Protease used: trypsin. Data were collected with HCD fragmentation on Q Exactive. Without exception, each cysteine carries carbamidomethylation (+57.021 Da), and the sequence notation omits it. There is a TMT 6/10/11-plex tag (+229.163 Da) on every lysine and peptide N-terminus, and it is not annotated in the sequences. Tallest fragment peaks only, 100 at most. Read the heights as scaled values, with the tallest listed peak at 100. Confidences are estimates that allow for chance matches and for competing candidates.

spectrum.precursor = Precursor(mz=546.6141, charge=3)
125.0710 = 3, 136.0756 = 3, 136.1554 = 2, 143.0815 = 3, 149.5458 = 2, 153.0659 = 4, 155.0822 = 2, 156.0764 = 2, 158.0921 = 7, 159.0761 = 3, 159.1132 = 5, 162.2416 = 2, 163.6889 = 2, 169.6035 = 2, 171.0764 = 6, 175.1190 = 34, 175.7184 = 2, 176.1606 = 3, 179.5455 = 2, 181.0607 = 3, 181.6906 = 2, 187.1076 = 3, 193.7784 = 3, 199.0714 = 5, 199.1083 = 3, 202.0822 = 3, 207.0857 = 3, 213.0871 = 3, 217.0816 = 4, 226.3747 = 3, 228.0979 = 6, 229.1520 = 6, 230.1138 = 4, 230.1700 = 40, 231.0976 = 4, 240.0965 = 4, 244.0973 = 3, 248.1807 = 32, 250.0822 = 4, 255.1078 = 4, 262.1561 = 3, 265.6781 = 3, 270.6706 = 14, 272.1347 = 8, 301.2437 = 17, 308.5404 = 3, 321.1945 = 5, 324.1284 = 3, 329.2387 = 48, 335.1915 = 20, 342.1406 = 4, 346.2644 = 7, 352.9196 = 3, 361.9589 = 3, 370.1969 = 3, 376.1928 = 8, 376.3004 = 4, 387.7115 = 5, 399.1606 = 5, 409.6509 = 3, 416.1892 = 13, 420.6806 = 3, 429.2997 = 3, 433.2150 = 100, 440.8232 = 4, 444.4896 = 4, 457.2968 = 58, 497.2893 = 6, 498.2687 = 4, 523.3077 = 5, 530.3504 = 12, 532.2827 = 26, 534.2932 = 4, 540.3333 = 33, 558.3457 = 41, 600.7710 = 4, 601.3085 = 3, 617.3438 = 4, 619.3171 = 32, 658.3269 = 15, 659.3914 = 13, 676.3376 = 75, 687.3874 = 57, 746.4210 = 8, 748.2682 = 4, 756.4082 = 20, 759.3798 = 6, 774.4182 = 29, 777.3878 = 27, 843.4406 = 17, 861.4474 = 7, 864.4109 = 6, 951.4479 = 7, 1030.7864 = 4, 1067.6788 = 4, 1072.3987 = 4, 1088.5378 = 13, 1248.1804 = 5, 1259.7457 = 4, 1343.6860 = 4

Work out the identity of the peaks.
y1 +R = 175.1190, y3 +SN = 376.1928, y4 +G = 433.2150, y5 +V = 532.2827, y6 +S = 619.3171, y7 +G = 676.3376, y8 +T = 777.3878, y9 +S = 864.4109, y10 +S = 951.4479, b1 +V = 329.2387, b2 +Q = 457.2968, b3 +T = 558.3457, b4 +E = 687.3874, b5 +S = 774.4182, b6 +S = 861.4474, y1-NH3 = 158.0921, y2-NH3 = 272.1347, y4-NH3 = 416.1892, y6-H2O = 601.3085, y7-H2O = 658.3269, y8-H2O = 759.3798, b3-H2O = 540.3333, b5-H2O = 756.4082, b6-H2O = 843.4406, b9-H2O = 1088.5378, a1 = 301.2437, a2 = 429.2997, a3 = 530.3504, a4 = 659.3914, a5 = 746.4210, int TG = 159.0761, int SV-CO = 159.1132, int SV = 187.1076, int ES-H2O = 199.0714, int SN = 202.0822, int TE-H2O = 213.0871, int ES = 217.0816, int QT = 230.1138, int TE = 231.0976, whole tag = 230.1700

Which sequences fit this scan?
VQTESSTGSVGSNR
Match probability: 99%
Also possible: nothing close

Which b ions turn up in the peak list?
b1, b2, b3, b4, b5 and b6.

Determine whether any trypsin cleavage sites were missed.
No, none.

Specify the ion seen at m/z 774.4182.
At m/z 774.4182 the ion is b5, which denotes the first 5 residues (VQTES), charge 1+.